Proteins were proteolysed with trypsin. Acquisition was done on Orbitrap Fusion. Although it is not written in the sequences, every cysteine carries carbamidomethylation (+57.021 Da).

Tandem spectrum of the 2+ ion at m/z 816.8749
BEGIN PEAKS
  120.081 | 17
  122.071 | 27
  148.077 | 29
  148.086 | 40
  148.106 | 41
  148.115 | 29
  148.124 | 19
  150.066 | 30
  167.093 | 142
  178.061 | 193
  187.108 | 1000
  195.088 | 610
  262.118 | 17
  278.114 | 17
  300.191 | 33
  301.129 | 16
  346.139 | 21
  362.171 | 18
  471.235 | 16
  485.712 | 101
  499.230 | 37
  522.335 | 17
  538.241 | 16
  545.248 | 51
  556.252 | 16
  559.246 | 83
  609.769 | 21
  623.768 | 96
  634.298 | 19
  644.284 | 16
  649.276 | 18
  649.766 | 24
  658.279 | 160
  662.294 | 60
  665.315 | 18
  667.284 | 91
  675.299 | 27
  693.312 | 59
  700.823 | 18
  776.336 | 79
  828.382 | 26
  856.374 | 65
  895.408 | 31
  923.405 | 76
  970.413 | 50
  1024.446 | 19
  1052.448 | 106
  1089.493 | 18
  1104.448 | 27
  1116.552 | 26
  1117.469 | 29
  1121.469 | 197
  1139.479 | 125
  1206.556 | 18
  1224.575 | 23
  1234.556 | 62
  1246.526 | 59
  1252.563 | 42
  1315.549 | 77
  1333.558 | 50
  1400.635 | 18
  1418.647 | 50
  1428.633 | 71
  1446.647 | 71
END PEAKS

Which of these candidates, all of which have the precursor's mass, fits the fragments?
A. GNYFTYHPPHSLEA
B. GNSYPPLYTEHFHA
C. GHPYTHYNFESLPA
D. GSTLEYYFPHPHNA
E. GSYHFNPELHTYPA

Answer: C
b and y ion matches: 0 for A, 0 for B, 14 for C, 0 for D and 2 for E.

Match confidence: very strong
Assigned peaks: immonium F at 120.081; a2 at 167.093; y2 at 187.108; b2 at 195.088; internal NF at 262.118; internal YN at 278.114; y3 at 300.191; internal HY at 301.129; internal PYT at 362.171; b8 2+ at 485.712; internal HPYT at 499.230; b5-H2O at 538.241; b5 at 556.252; b9 2+ at 559.246; b10 2+ at 623.768; b11-H2O 2+ at 658.279; internal PYTHY at 662.294; a6 at 665.315; b11 2+ at 667.284; b6-H2O at 675.299; b6 at 693.312; internal PYTHYN at 776.336; a7 at 828.382; b7 at 856.374; b8 at 970.413; b10 at 1246.526; b11-H2O at 1315.549; b11 at 1333.558; a12 at 1418.647; b12-H2O at 1428.633; b12 at 1446.647